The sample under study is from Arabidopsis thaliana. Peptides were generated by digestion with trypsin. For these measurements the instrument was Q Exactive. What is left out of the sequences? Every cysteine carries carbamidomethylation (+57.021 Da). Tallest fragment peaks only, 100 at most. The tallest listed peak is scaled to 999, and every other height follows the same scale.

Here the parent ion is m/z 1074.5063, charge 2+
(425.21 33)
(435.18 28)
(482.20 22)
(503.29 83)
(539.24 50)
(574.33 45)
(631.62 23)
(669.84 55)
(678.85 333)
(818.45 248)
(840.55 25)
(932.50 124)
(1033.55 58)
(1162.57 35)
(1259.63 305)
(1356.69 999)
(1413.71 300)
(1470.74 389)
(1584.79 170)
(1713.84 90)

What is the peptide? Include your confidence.
AAYEENGGPPETNPFASGAIR, 99%

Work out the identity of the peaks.
1356.69 = y(13), 1470.74 = y(15), 678.85 = y(13)²⁺, 1259.63 = y(12), 1413.71 = y(14), 818.45 = y(8), 1584.79 = y(16), 932.50 = y(9), 1713.84 = y(17), 503.29 = y(5), 1033.55 = y(10), 669.84 = y(13)-H2O²⁺, 539.24 = int. PPETN, 574.33 = y(6), 1162.57 = y(11), 435.18 = b(4)

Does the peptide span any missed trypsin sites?
Missed sites: 0.

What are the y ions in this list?
y5, y6, y8, y9, y10, y11, y12, y13, y14, y15, y16 and y17.

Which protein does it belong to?
Protein LIGHT-DEPENDENT SHORT HYPOCOTYLS 10 (LSH10, Q9S7R3), residues 110 to 130.